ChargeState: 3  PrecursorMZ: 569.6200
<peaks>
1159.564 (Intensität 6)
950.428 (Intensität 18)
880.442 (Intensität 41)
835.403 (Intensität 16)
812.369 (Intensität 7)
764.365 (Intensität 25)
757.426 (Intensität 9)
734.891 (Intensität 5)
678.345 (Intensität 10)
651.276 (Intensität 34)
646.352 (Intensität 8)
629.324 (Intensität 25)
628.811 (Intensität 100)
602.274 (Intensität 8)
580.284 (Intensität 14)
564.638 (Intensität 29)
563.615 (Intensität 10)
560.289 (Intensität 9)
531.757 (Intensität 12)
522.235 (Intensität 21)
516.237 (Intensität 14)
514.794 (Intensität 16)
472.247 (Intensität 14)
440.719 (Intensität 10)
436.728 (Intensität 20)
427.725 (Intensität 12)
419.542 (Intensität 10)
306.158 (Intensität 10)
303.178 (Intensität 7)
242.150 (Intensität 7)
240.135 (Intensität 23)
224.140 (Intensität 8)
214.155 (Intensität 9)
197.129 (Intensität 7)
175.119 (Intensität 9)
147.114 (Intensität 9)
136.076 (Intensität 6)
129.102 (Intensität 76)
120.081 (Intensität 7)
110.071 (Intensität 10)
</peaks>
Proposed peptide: TREELKDALESEMR, 99%
PTMs: none | Elemental formula: C69H119N21O27S | Explained intensity: 34% | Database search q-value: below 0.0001 | Order not shown by the fragments: T1-E4, S11-E12
Assignments:
y(1) 175.119
y(2) 306.158
b(7)-18^2 427.725
b(7)^2 436.728
b(8)^2 472.247
b(4) 516.237
y(4) 522.235
prec-18^3 563.615
b(5) 629.324
y(5) 651.276
b(6) 757.426
y(6) 764.365
y(7) 835.403
y(8) 950.428

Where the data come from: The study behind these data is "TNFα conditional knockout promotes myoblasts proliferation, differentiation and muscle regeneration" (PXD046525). Species: Mus musculus. Sample details: material: primary myoblasts; genotype: floxed control (Tnf flox); time: 2 days differentiation; extract: cytoplasmic protein fraction. Protease for the digest: trypsin. Instrument used: Orbitrap Exploris 480. Fragmentation used: HCD.